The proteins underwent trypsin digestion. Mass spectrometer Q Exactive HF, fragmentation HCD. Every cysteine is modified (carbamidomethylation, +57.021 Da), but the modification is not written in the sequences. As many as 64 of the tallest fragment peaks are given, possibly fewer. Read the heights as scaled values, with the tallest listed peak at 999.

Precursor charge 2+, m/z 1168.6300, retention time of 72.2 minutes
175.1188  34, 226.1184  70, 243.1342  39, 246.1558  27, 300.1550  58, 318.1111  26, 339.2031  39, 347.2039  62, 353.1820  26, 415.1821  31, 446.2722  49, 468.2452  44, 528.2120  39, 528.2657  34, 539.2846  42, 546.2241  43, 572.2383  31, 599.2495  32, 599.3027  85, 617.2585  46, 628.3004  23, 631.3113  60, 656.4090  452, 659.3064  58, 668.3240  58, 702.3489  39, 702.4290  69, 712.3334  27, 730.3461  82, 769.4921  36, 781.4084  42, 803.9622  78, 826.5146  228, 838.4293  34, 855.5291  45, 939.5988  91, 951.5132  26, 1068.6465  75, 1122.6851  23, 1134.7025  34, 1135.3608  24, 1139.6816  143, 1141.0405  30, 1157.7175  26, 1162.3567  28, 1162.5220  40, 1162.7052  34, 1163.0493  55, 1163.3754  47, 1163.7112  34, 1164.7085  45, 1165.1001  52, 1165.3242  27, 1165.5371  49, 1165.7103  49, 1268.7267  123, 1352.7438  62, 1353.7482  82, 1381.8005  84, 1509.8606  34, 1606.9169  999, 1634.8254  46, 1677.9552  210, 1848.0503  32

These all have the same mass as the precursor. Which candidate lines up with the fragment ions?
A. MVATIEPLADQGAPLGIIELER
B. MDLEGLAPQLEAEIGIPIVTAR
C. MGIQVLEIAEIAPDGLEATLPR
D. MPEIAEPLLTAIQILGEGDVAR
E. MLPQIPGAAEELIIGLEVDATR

Answer B: MDLEGLAPQLEAEIGIPIVTAR. Number of matched b and y ions: 1 for A, 20 for B, 1 for C, 2 for D and 2 for E.

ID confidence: 0.99
Peak identities: y1 = 175.12, y2 = 246.16, y3 = 347.20, y4 = 446.27, y6 = 656.41, y7 = 769.49, y8 = 826.51, y9 = 939.60, y10 = 1068.65, y11 = 1139.68, y12 = 1268.73, y13 = 1381.80, y14 = 1509.86, y15 = 1606.92, y15^2 = 803.96, y16 = 1677.96, y18 = 1848.05, b5 = 546.22, b6 = 659.31, b7 = 730.35, b5-H2O = 528.21, b7-H2O = 712.33, a6 = 631.31, a7 = 702.35, int PQ = 226.12, int LE = 243.13, int LEG = 300.16, int PQL = 339.20, int DLEG = 415.18, int PQLE = 468.25, int PQLEA = 539.28, int PQLEAE = 668.32